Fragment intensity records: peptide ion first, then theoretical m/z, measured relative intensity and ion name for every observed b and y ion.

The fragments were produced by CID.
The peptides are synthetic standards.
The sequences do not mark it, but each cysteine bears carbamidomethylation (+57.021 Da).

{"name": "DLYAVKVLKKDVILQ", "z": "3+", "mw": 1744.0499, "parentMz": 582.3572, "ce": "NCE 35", "peaks": [[229.118,80,"b2"],[260.160,30,"y2"],[392.182,40,"b3"],[463.219,40,"b4"],[528.345,20,"y9++"],[562.287,40,"b5"],[592.392,10,"y10++"],[637.379,20,"b11++"],[641.926,30,"y11++"],[677.445,140,"y12++"],[686.914,80,"b12++"],[715.435,10,"y6"],[743.456,350,"b13++"],[758.977,919,"y13++"],[789.451,30,"b7"],[799.998,999,"b14++"],[902.535,20,"b8"]]}

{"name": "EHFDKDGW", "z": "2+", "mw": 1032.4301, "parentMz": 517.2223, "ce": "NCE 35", "peaks": [[205.097,180,"y1"],[262.119,80,"y2"],[267.109,260,"b2"],[329.153,10,"b5++"],[377.146,20,"y3"],[386.667,20,"b6++"],[414.177,290,"b3"],[415.177,110,"b7++"],[452.701,250,"y7++"],[505.241,140,"y4"],[529.204,20,"b4"],[620.267,350,"y5"],[657.299,20,"b5"],[767.336,999,"y6"],[772.326,30,"b6"],[829.348,110,"b7"],[904.395,20,"y7"]]}

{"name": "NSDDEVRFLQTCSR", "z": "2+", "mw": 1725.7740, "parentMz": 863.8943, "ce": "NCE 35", "peaks": [[523.229,60,"y4"],[534.274,20,"y8++"],[561.179,20,"b5"],[583.809,360,"y9++"],[648.330,799,"y10++"],[651.288,100,"y5"],[705.843,999,"y11++"],[763.357,160,"y12++"],[764.372,120,"y6"],[806.873,180,"y13++"],[816.348,60,"b7"],[911.440,180,"y7"],[1076.501,60,"b9"],[1204.559,60,"b10"],[1305.607,20,"b11"]]}

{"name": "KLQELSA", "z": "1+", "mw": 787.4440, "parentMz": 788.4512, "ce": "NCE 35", "peaks": [[242.186,100,"b2"],[370.245,120,"b3"],[419.214,20,"y4"],[499.287,160,"b4"],[547.272,70,"y5"],[612.372,999,"b5"],[660.356,140,"y6"],[699.404,639,"b6"]]}